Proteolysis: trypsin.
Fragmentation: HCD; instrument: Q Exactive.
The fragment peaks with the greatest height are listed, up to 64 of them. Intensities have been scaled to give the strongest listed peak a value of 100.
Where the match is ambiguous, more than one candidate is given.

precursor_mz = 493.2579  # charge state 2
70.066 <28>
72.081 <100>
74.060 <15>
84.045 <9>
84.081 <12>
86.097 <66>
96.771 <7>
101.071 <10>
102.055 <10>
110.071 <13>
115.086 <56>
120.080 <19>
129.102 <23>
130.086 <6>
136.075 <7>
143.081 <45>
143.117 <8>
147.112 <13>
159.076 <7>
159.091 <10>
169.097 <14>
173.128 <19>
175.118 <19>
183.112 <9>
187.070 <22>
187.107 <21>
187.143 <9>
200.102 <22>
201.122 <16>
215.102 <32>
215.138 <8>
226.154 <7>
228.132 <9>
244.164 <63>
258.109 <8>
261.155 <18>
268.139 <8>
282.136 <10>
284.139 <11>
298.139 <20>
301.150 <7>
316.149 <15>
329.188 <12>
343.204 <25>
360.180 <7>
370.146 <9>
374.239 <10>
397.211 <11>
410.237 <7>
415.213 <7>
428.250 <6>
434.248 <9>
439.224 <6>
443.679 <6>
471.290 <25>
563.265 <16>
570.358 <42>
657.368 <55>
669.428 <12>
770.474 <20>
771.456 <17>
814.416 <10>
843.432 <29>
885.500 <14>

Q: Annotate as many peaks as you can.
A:
147.112: y1 +K
261.155: y2 +N
374.239: y3 +I
657.368: y5 +PW
329.188: y5++
843.432: y7 +GE
143.081: b2 +AA
200.102: b3 +G
129.102: y1-H2O
130.086: y1-NH3
115.086: a2
258.109: AGE internal
70.066: imm. P
84.045: imm. E-H2O
84.081: imm. K-NH3
86.097: imm. L/I
102.055: imm. E
159.091: imm. W

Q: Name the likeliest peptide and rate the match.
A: AAGEPWINK
How sure: 0.99

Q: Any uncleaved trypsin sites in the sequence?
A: No missed sites.

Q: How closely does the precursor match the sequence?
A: The theoretical value, m/z 493.2587, yields a relative error of -1.7 ppm.

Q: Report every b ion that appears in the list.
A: b2 and b3.

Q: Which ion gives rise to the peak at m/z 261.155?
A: That peak, m/z 261.155, is y2: the last 2 residues (NK), charge 1+.